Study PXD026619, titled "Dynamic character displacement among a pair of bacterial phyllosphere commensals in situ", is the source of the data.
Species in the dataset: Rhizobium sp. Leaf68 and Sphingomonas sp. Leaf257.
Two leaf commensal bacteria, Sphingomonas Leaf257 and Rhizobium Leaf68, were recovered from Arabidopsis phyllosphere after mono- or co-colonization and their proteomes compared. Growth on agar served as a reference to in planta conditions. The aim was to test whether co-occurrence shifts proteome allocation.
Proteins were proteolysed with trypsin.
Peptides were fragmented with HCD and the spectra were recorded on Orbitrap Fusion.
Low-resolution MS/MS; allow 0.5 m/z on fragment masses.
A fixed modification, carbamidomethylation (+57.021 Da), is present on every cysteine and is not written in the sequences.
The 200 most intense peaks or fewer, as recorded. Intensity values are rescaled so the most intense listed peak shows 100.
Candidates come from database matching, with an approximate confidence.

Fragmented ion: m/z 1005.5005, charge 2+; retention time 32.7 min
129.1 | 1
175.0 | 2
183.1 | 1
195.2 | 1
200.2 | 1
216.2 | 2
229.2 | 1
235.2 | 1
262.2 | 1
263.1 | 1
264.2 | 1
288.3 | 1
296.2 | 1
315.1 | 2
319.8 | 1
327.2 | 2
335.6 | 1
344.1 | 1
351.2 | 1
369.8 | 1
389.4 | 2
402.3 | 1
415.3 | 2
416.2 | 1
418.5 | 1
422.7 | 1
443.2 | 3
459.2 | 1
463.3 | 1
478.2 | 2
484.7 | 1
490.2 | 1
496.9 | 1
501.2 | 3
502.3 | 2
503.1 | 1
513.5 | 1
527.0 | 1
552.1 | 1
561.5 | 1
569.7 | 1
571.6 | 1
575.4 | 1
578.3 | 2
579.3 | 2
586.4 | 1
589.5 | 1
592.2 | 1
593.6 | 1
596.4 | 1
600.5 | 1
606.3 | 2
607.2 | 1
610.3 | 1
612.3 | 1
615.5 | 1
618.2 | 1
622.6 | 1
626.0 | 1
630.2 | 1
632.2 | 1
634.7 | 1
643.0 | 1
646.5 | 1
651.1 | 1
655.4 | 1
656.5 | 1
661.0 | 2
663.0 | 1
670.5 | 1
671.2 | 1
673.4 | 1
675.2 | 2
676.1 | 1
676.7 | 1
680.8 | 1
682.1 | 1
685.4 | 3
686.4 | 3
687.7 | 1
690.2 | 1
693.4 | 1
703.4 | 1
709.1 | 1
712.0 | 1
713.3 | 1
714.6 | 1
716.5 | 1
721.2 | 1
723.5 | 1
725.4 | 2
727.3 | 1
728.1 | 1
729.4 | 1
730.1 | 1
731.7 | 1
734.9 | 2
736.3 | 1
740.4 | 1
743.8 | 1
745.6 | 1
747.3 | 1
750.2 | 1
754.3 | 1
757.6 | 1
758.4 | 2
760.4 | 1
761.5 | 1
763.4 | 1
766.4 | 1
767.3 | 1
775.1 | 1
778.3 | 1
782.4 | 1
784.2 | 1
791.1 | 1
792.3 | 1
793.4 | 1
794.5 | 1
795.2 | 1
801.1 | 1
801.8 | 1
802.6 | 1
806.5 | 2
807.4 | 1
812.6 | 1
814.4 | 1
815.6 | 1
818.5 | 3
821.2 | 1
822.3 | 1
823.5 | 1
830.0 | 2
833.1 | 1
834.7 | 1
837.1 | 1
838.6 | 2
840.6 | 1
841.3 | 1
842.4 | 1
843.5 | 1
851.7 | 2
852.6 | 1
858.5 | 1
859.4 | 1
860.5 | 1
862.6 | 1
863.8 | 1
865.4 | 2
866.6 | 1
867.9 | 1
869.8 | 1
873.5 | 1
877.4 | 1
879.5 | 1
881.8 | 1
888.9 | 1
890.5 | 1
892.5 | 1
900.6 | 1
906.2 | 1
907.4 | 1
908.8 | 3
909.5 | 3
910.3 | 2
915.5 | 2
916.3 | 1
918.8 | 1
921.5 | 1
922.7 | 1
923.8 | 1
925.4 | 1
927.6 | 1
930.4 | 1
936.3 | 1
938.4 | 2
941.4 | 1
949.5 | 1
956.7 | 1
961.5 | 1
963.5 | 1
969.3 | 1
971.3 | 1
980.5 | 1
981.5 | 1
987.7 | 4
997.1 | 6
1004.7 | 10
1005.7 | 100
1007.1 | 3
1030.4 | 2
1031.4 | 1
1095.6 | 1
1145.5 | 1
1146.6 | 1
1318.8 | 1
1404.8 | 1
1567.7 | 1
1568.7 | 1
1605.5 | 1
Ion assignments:
175.0 → y1 +R
288.3 → y2 +I
389.4 → y3 +T
673.4 → y6 +NAV
915.5 → y8 +NQ
1030.4 → y9 +D
1145.5 → y10 +D
1567.7 → y14
216.2 → b2 +KS
443.2 → b4 +QV
606.3 → b5 +Y
693.4 → b6 +S
865.4 → b8 +TA
980.5 → b9 +D
327.2 → b3-NH3
675.2 → b6-H2O
578.3 → a5
766.4 → a7
607.2 → b5 isotope
676.1 → b6-H2O isotope
866.6 → b8 isotope
916.3 → y8 isotope
1031.4 → y9 isotope
1146.6 → y10 isotope
1568.7 → y14 isotope
Matches:
- KSQVYSTADDNQNAVTIR (confident, 99%)
Modifications: none | Bond coverage: 11 of 17 | Protein: Chaperone protein DnaK (dnaK, A0A7Y7QSV5) | Position in protein: 417-434 | Observed mass: 2008.986 Da